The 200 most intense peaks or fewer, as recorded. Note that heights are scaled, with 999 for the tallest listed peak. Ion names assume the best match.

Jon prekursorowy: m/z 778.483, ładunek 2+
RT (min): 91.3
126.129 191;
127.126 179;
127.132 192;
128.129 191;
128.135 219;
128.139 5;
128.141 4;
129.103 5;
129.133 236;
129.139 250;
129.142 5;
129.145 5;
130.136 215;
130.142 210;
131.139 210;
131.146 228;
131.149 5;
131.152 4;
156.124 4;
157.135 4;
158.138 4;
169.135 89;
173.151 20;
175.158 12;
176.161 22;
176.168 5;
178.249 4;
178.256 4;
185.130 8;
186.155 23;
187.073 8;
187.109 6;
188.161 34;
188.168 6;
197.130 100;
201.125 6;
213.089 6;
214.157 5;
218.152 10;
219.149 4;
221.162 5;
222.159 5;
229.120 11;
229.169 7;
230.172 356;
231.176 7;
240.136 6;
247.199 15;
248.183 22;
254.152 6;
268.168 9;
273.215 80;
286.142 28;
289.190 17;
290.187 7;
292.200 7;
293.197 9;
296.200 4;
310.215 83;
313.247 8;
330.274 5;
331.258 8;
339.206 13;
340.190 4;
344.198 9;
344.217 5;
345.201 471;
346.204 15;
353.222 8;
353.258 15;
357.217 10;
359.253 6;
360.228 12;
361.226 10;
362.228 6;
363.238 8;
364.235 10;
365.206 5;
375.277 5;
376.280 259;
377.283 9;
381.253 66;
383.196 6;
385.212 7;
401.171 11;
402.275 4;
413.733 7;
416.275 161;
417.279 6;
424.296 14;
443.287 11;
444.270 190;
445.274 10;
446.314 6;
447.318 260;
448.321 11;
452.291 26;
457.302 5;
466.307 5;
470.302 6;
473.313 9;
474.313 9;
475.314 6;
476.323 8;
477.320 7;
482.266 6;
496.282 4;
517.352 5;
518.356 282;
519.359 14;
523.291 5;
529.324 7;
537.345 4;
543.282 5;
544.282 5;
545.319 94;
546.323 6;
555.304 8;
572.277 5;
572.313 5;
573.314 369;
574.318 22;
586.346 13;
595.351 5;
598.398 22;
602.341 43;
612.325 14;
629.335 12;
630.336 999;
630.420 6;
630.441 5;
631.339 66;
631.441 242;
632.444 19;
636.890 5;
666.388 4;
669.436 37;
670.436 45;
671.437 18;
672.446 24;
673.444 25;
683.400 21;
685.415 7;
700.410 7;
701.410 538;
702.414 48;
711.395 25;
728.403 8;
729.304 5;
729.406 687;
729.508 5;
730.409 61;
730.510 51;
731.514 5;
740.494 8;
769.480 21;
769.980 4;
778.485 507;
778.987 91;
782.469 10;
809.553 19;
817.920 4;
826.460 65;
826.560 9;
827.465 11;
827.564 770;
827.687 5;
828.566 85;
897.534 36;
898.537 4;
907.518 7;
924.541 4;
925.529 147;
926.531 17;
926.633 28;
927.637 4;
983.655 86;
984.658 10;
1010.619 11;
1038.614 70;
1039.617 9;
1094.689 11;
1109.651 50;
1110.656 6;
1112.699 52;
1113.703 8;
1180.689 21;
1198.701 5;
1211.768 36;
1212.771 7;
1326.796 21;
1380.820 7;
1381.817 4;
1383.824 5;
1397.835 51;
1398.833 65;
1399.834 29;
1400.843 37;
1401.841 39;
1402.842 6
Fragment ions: y1+ +K(+229.16) = 376.28 | y2+ +A = 447.32 | y3+ +A = 518.36 | y4+ +L = 631.44 | y5+ +V = 730.51 | y6+ +P = 827.56 | y7+ +V = 926.63 | y8+ +G = 983.66 | y9+ +E = 1112.70 | y10+ +V = 1211.77 | b1+ +(+229.16)-D = 345.20 | b2+ +V = 444.27 | b3+ +E = 573.31 | b4+ +G = 630.34 | b5+ +V = 729.41 | b6+ +P = 826.46 | b7+ +V = 925.53 | b8+ +L = 1038.61 | b9+ +A = 1109.65 | b10+ +A = 1180.69 | y1-NH3+ = 359.25 | y9-H2O+ = 1094.69 | b3-H2O+ = 555.30 | b4-H2O+ = 612.33 | b5-H2O+ = 711.40 | b7-H2O+ = 907.52 | a2+ = 416.28 | a3+ = 545.32 | a4+ = 602.34 | a5+ = 701.41 | a7+ = 897.53 | a8+ = 1010.62 | prec-H2O++ = 769.48 | prec++ = 778.49 | int LA-CO = 157.14 | int VP-CO = 169.14 | int LA = 185.13 | int EG = 187.07 | int VP = 197.13 | int VE-CO = 201.13 | int VE = 229.12 | int GVP = 254.15 | int VEG = 286.14 | int VPV = 296.20 | int PVL = 310.22 | int GVPV = 353.22 | int PVLA = 381.25 | int EGVP = 383.20 | int VEGV = 385.21 | int PVLAA = 452.29 | whole tag = 230.17 | reporter = 126.13 | reporter = 127.13 | reporter = 127.13 | reporter = 128.13 | reporter = 128.14 | reporter = 128.14 | reporter = 128.14 | reporter = 129.13 | reporter = 129.14 | reporter = 129.14 | reporter = 129.15 | reporter = 130.14 | reporter = 130.14 | reporter = 131.14 | reporter = 131.15 | reporter = 131.15 | reporter = 131.15 | whole tag 13C = 231.18 | b1+ 13C = 346.20 | y1+ 13C = 377.28 | a2+ 13C = 417.28 | b2+ 13C = 445.27 | y2+ 13C = 448.32 | y3+ 13C = 519.36 | a3+ 13C = 546.32 | b3+ 13C = 574.32 | b4+ 13C = 631.34 | y4+ 13C = 632.44 | a5+ 13C = 702.41 | b5+ 13C = 730.41 | y5+ 13C = 731.51 | prec-H2O++ 13C = 769.98 | prec++ 13C = 778.99 | b6+ 13C = 827.47 | y6+ 13C = 828.57 | a7+ 13C = 898.54 | b7+ 13C = 926.53 | y7+ 13C = 927.64 | y8+ 13C = 984.66 | b8+ 13C = 1039.62 | b9+ 13C = 1110.66 | y9+ 13C = 1113.70 | y10+ 13C = 1212.77
Candidate sequences:
  (+229.16)-DVEGVPVLAAK(+229.16), 0.99
Modifications: a TMT 6/10/11-plex tag on the N-terminus and a TMT 6/10/11-plex tag on K11 | Formula: C65[13C]8H124N14[15N]2O20 | Monoisotopic mass: 1554.9387 Da | Share of listed intensity explained: 89% | Bond coverage: 10 of 10 | Taxon: Desulfitobacterium hafniense | Order not fixed by the main ion series: none

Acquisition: Sample origin: Desulfitobacterium hafniense DCB-2. Conditions of this sample: strain: DCB-2; material: cells; extract: OFF-Gel peptide fraction; fraction: 01. The proteins were cleaved with trypsin. The instrument was Orbitrap Fusion Lumos, and the fragmentation method was HCD.